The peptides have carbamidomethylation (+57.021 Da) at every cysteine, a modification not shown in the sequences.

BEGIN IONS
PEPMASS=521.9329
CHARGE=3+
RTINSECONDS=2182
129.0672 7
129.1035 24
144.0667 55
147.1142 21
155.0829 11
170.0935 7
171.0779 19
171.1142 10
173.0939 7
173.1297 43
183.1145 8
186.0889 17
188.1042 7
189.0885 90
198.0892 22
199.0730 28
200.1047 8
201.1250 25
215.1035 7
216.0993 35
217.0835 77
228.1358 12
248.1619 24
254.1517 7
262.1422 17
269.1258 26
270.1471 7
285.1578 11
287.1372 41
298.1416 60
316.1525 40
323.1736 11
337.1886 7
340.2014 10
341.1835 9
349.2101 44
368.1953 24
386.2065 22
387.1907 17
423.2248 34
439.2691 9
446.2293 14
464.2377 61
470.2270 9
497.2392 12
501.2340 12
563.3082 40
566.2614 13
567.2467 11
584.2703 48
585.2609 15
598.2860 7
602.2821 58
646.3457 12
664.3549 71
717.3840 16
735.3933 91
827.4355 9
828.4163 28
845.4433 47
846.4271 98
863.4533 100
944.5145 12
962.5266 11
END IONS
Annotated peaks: 147.1142 [y1] | 248.1619 [y2] | 349.2101 [y3] | 464.2377 [y4] | 563.3082 [y5] | 664.3549 [y6] | 735.3933 [y7] | 863.4533 [y8] | 962.5266 [y9] | 217.0835 [b2] | 316.1525 [b3] | 387.1907 [b4] | 501.2340 [b5] | 602.2821 [b6] | 129.1035 [y1-18] | 446.2293 [y4-18] | 646.3457 [y6-18] | 717.3840 [y7-18] | 845.4433 [y8-18] | 846.4271 [y8-17] | 423.2248 [y8-18^2] | 944.5145 [y9-18] | 199.0730 [b2-18] | 298.1416 [b3-18] | 584.2703 [b6-18] | 585.2609 [b6-17] | 189.0885 [a2] | 155.0829 [int. AT-18] | 171.1142 [int. VA] | 173.0939 [int. AT] | 173.1297 [int. TV-28] | 183.1145 [int. TV-18] | 186.0889 [int. AN] | 188.1042 [int. NT-28] | 198.0892 [int. NT-18] | 200.1047 [int. QA] | 201.1250 [int. TV] | 215.1035 [int. VD] | 216.0993 [int. NT] | 228.1358 [int. VQ] | 269.1258 [int. ANT-18] | 285.1578 [int. VAN] | 287.1372 [int. ANT] | 386.2065 [int. TVAN]
ID: DTVANTVQATVDTTK
Assignment confidence: very strong
Modified residues: none; Formula: C64H110N18O27; Precursor error: -1.2 ppm; Share of listed intensity explained: 84%; Bond coverage: 13 of 14; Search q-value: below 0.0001; From protein: Perilipin-4-like isoform X1 (LOC113502218, A0A7E5WFK9); Residues: 716-730; Protein's organism: Trichoplusia ni

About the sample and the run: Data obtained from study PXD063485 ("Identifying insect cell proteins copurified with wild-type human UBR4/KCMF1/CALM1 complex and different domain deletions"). Taxonomy: Trichoplusia ni. Sample conditions: strain: High Five cells; material: purified recombinant human UBR4/KCMF1/CALM1 complex with copurified insect proteins; extract: HisTrap affinity and size-exclusion purification. The digestion used trypsin. The spectra come from Orbitrap Exploris 480, and fragmentation was by HCD.